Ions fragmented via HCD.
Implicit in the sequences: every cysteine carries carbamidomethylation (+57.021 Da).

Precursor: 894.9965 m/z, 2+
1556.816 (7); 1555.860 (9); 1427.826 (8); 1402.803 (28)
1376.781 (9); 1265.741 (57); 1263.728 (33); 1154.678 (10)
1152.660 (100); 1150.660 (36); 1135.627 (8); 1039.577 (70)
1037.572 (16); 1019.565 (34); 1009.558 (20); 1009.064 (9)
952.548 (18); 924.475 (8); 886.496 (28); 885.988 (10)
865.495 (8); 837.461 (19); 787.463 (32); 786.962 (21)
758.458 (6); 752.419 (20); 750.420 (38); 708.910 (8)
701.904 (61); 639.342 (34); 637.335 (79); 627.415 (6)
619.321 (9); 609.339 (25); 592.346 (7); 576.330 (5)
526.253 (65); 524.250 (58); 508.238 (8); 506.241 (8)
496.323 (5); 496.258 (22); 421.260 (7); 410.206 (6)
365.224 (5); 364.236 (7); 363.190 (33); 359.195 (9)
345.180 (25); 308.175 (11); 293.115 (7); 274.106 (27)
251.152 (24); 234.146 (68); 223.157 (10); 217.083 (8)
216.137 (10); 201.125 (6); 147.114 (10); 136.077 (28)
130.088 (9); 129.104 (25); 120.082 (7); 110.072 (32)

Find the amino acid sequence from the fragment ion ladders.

In neutral form, the 2+ precursor at m/z 894.9965 has a mass of 1787.978 Da.

The y ladder begins at 19.018 (water plus a proton) and is read from the C-terminus:
y1 147.114: +128.096 = K
y2 234.146: +87.032 = S
y3 363.190: +129.044 = E
y4 526.253: +163.063 = Y
y5 639.342: +113.089 = L/I
y6 752.419: +113.077 = L/I
y7 865.495: +113.076 = L/I
y9 1039.577: +174.082 = tentatively S + S
y10 1152.660: +113.083 = L/I
y11 1265.741: +113.081 = L/I
y12 1402.803: +137.062 = H
From the last y ion up to MH+: 386.18 = a gap of unknown composition

b fragments, read from the N-terminus, starting with one proton (1.007):
b2 217.083: +216.076 = perhaps D + T, or E + S (order unknown)
b3 274.106: +57.023 = G
b5 524.250: +250.144 = perhaps H + L/I (order unknown)
b6 637.335: +113.085 = L/I
b7 750.420: +113.085 = L/I
b8 837.461: +87.041 = S
b9 924.475: +87.014 = S
b10 1037.572: +113.097 = L/I
b11 1150.660: +113.088 = L/I
b12 1263.728: +113.068 = L/I

From b 274.106, y 1402.803 and the neutral mass: 113.08 = L/I

What the steps support is <gap 216.076>GLHLLSSLLLYESK; they leave the rest open. L is written for L/I.

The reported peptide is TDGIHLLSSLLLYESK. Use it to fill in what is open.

The gap of 216.076 is TD, calculated 216.075.
The whole peptide comes to 1787.967 Da, against 1787.978 measured.

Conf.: almost certain, 99%
Peak annotations: 110.072 -> Imm-H, 129.104 -> y1-H2O, 130.088 -> y1-NH3, 136.077 -> Imm-Y, 147.114 -> y1, 201.125 -> LS internal, 216.137 -> y2-H2O, 217.083 -> b2, 223.157 -> IH-CO internal, 234.146 -> y2, 251.152 -> IH internal, 274.106 -> b3, 293.115 -> YE internal, 308.175 -> GIH internal, 345.180 -> y3-H2O, 363.190 -> y3, 364.236 -> IHL internal, 421.260 -> GIHL internal, 496.258 -> a5, 506.241 -> b5-H2O, 508.238 -> y4-H2O, 524.250 -> b5, 526.253 -> y4, 609.339 -> a6, 619.321 -> b6-H2O, 637.335 -> b6, 639.342 -> y5, 701.904 -> y12 2+, 750.420 -> b7, 752.419 -> y6, 758.458 -> y13 2+, 786.962 -> y14 2+, 787.463 -> y14 2+ M+1, 837.461 -> b8, 865.495 -> y7, 885.988 -> precursor-H2O 2+, 886.496 -> precursor-NH3 2+, 924.475 -> b9, 952.548 -> y8, 1019.565 -> b10-H2O, 1037.572 -> b10, 1039.577 -> y9, 1135.627 -> y10-NH3, 1150.660 -> b11, 1152.660 -> y10, 1263.728 -> b12, 1265.741 -> y11, 1402.803 -> y12, 1555.860 -> b14